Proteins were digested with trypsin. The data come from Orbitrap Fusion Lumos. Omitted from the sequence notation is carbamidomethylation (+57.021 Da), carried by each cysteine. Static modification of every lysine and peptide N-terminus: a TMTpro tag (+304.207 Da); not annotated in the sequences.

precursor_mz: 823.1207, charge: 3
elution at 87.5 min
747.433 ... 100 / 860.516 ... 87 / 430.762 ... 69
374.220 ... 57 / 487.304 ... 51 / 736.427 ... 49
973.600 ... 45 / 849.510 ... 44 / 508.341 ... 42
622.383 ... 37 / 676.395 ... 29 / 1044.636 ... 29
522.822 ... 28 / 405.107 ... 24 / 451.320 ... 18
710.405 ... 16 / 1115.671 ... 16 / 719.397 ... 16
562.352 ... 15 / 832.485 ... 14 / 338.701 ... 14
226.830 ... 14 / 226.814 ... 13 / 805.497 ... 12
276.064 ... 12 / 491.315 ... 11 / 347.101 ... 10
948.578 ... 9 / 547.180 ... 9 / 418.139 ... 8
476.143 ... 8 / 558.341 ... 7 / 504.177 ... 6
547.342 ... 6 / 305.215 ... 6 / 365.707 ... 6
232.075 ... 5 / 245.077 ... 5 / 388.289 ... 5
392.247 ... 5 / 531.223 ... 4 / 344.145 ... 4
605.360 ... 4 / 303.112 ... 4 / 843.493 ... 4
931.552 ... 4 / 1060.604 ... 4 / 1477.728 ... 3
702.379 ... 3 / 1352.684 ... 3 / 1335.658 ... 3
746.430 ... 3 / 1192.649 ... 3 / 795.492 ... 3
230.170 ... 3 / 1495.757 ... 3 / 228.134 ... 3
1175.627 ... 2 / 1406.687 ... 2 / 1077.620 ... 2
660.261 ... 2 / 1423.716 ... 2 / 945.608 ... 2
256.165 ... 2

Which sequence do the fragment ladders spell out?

Given a precursor m/z of 823.1207 and a charge of 3+, the neutral mass equals 2466.340 Da.

We read the y series from the C-terminus, starting from water plus a proton (19.018):
y1 451.320: +432.302 = K(+304.21)
y2 508.341: +57.021 = G
y3 622.383: +114.042 = N
y4 736.427: +114.044 = N
y5 849.510: +113.083 = L/I
y6 948.578: +99.068 = V
y7 1077.620: +129.042 = E
y8 1192.649: +115.029 = D
y9 1352.684: +160.035 = C(+57.02)
y10 1423.716: +71.032 = A
From the last y ion up to MH+: 1043.63 = a stretch of undetermined residues

Reading the b ions from the N-terminus, with a proton (1.007) as the start:
b1 392.247: +391.240 = S with the terminal +304.21
b2 491.315: +99.068 = V
b3 562.352: +71.037 = A
b4 676.395: +114.043 = N
b5 747.433: +71.038 = A
b6 860.516: +113.083 = L/I
b7 973.600: +113.084 = L/I
b8 1044.636: +71.036 = A
b9 1115.671: +71.035 = A

Matched peptide: SVANAIIAACDEVLNNGK. Calculated mass: 2466.340 Da. The steps do not tell L from I, so the letters chosen there are not shown by the ladders.

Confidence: 0.99
Peak labels: 747.433 is b5+, 860.516 is b6+, 736.427 is y4+, 973.600 is b7+, 849.510 is y5+, 508.341 is y2+, 622.383 is y3+, 676.395 is b4+, 1044.636 is b8+, 405.107 is int CDE, 451.320 is y1+, 1115.671 is b9+, 719.397 is y4-NH3+, 562.352 is b3+, 832.485 is y5-NH3+, 276.064 is int CD, 491.315 is b2+, 347.101 is int ACD, 948.578 is y6+, 418.139 is int AACD, 476.143 is int ACDE, 504.177 is int CDEV, 305.215 is tag ion, 232.075 is int AC, 245.077 is int DE, 392.247 is b1+, 344.145 is int DEV, 605.360 is y3-NH3+, 303.112 is int AAC, 843.493 is b6-NH3+, 931.552 is y6-NH3+, 1060.604 is y7-NH3+, 1477.728 is y11-NH3+, 1352.684 is y9+, 1335.658 is y9-NH3+, 1192.649 is y8+, 228.134 is int LN, 1175.627 is y8-NH3+, 1406.687 is y10-NH3+, 1077.620 is y7+, 1423.716 is y10+, 945.608 is a7+, 256.165 is int IAA